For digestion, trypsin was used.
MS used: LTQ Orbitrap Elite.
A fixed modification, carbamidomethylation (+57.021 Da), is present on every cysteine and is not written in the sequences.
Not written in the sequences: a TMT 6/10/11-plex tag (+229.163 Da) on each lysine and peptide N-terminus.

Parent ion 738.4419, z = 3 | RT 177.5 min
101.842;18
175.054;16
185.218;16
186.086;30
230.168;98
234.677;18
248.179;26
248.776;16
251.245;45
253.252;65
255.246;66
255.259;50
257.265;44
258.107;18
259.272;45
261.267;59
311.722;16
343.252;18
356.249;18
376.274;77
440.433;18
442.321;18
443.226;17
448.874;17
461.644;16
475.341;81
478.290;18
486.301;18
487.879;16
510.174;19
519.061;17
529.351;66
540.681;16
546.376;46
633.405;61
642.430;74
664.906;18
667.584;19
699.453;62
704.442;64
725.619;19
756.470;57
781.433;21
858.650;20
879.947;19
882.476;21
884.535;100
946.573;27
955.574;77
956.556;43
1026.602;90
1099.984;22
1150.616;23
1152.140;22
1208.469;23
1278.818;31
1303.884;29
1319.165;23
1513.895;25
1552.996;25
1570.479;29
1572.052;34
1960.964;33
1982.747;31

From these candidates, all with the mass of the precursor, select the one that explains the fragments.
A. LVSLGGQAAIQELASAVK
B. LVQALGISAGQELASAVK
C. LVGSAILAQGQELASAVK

Candidate A, LVSLGGQAAIQELASAVK. b and y ion matches: 15 for A, 8 for B and 8 for C.

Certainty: high
Annotated peaks:
mz,ion
186.086,int. GQ
230.168,whole tag
258.107,int. QE
343.252,b1
376.274,y1
442.321,b2
475.341,y2
529.351,b3
546.376,y3
633.405,y4
642.430,b4
699.453,b5
704.442,y5
756.470,b6
884.535,b7
946.573,y7
955.574,b8
1026.602,b9